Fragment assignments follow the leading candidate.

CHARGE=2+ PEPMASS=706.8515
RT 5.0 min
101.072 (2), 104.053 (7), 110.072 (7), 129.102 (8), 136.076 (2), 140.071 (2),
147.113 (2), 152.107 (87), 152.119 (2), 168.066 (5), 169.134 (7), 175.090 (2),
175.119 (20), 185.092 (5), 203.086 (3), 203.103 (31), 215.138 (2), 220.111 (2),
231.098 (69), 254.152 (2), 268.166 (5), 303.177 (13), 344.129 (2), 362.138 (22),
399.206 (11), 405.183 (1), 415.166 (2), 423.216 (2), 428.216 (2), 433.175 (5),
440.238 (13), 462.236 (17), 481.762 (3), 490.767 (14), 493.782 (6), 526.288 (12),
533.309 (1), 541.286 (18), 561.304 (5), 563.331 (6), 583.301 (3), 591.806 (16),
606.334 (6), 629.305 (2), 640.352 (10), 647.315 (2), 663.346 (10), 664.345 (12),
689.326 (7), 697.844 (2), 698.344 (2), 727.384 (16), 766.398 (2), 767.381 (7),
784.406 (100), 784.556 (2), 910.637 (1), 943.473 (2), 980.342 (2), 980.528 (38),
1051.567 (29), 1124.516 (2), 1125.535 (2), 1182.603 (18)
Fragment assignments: y1 +R at 175.119; y2 +Q at 303.177; y3 +H at 440.238; y4 +T at 541.286; y5 +V at 640.352; y6 +S at 727.384; y7 +G at 784.406; y8 +K[+68.0262] at 980.528; y8++ at 490.767; y9 +A at 1051.567; y9++ at 526.288; y10 +M at 1182.603; y10++ at 591.806; b2 +TE at 231.098; b3 +M at 362.138; b4 +A at 433.175; y7-H2O at 766.398; y7-NH3 at 767.381; y8-H2O++ at 481.762; b3-H2O at 344.129; b4-H2O at 415.166; a2 at 203.103; a4 at 405.183; prec-H2O++ at 697.844; prec-NH3++ at 698.344; int(MA-CO) at 175.090; int(MA) at 203.086; int(K[+68.0262]G) at 254.152; int(AK[+68.0262]) at 268.166; int(MAK[+68.0262]) at 399.206; Imm-Q at 101.072; Imm-M at 104.053; Imm-H at 110.072
Candidate peptides: {"TEMAK[+68.0262]GSVTHQR": "very high, 99%"}
Modifications: crotonylation on K5; Theoretical neutral mass: 1411.6878 Da; Mass error: +0.5 ppm; Cleavages seen: 10 of 11; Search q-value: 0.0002; Protein: Multifunctional Ser/Thr-tRNA deacylase ProXp-y (proXp-y, P64484); Protein positions: 2-13; Taxon: Escherichia coli; Measured neutral mass: 1411.688 Da; Order not shown by the fragments: T1-E2

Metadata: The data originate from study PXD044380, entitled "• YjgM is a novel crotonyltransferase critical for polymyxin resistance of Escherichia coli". Organism: Escherichia coli. Whole-cell protein digested with trypsin; crotonyl-lysine peptides enriched with anti-crotonyl resin; nanoLC on a 15 cm C18 column with a 40 min gradient; NSI Q Exactive Plus MS/MS. The protease here was trypsin. Dissociation method: HCD.